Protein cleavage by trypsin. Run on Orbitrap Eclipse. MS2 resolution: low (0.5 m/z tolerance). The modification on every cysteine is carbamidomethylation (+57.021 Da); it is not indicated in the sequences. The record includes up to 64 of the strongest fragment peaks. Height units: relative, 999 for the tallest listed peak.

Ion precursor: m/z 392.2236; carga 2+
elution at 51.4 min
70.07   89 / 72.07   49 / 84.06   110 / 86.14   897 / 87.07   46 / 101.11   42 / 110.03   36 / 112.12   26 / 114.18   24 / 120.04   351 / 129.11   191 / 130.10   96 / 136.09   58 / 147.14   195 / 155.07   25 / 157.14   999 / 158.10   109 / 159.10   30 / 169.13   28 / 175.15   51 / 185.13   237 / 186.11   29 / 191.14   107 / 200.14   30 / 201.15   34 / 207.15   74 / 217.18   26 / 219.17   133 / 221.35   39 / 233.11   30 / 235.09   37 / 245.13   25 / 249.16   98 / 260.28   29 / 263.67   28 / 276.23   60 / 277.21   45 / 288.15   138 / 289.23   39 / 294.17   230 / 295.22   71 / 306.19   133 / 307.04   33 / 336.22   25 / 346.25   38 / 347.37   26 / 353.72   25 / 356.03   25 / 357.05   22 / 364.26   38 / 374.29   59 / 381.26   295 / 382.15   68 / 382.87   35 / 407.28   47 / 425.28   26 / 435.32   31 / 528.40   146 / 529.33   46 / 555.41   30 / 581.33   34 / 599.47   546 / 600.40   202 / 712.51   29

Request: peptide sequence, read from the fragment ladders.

The 2+ precursor ion, m/z 392.2236, has neutral mass 782.433 Da.

y ladder, starting at 19.018 for water plus a proton, read from the C-terminus:
y1 147.14: +128.12 = K/Q
y2 294.17: +147.03 = F
y3 381.26: +87.09 = S
y4 528.40: +147.14 = F
y5 599.47: +71.07 = A
y6 712.51: +113.04 = L/I
From the final y ion to the full peptide (MH+): 70.93 = A

The peptide AIAFSFK is the match, with a theoretical mass of 782.433 Da. The mass differences alone cannot distinguish L from I or K from Q.

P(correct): 99%
Annotated peaks:
86.14	immonium L/I
120.04	immonium F
129.11	y(1)-H2O
147.14	y(1)
157.14	a(2)
185.13	b(2)
276.23	y(2)-H2O
294.17	y(2)
364.26	y(3)-NH3
381.26	y(3)
382.15	y(3) 13C
528.40	y(4)
529.33	y(4) 13C
581.33	y(5)-H2O
599.47	y(5)
600.40	y(5) 13C
712.51	y(6)